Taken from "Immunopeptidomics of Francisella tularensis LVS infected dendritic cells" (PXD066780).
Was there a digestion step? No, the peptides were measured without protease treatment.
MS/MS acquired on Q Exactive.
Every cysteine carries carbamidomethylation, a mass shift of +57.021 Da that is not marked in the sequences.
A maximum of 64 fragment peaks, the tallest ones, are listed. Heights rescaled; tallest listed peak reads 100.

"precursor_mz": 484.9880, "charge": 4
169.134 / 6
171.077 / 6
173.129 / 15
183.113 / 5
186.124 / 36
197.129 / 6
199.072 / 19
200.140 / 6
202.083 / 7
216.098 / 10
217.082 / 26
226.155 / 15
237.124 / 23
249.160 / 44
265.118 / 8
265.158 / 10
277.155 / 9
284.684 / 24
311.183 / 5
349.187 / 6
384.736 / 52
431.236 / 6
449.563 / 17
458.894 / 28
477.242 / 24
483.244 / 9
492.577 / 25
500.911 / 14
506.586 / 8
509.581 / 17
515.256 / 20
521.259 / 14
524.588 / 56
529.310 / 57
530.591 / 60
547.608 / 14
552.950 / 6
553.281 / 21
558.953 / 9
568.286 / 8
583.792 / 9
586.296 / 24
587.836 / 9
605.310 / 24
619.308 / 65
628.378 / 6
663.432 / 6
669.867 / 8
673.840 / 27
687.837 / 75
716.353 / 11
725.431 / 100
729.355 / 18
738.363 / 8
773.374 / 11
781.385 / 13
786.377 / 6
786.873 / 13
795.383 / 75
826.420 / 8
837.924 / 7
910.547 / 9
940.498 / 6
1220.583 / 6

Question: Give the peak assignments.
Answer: b2 at 202.083, b5 at 586.296, b9++ at 583.792, b10++ at 619.308, b11++ at 687.837, b11+++ at 458.894, b12++ at 738.363, b12+++ at 492.577, b13++ at 795.383, b13+++ at 530.591, b14+++ at 568.286, y2-H2O at 217.082, b10-NH3 at 1220.583, b12-H2O++ at 729.355, b13-H2O++ at 786.377, b13-NH3++ at 786.873

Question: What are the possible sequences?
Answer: SNLRDNYRFAHTNIES
Confidence in the match: 0.98
Other possibilities: nothing close

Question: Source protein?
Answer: Protein disulfide-isomerase A3 (Pdia3, P27773, Mus musculus), residues 176 to 191.